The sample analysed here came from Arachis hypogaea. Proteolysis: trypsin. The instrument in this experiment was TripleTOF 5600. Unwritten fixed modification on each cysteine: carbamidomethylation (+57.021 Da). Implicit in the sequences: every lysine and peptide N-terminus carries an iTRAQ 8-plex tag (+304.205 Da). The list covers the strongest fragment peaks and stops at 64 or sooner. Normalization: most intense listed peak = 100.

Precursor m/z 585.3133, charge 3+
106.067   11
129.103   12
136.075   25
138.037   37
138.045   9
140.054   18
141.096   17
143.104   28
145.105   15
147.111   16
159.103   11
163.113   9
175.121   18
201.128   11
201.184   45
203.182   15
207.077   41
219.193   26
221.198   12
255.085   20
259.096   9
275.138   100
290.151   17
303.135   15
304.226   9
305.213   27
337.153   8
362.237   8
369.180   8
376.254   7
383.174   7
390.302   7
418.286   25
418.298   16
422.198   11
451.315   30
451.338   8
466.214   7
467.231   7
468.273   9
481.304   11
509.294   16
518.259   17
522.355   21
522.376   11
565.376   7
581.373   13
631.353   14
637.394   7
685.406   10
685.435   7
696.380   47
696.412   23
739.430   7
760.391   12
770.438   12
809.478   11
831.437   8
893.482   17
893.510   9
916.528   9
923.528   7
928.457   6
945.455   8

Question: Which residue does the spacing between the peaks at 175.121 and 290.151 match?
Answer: The spacing comes out at 115.030. That corresponds to aspartate (D), residue mass 115.027.

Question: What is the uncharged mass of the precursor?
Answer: 1752.918 Da, i.e. (m/z − 1.00728) × 3.

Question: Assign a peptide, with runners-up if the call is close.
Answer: LYDINAELVEDR
Estimated confidence: 0.99
Also possible: none found

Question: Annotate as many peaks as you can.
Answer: 696.38: b3, 305.21: cleaved tag, 136.08: imm Y, 175.12: y1, 518.26: y4, 290.15: y2, 418.30: b1, 631.35: y5, 581.37: b2, 760.39: y6, 809.48: b4, 945.46: y8, 831.44: y7, 923.53: b5, 390.30: a1, 928.46: y8-NH3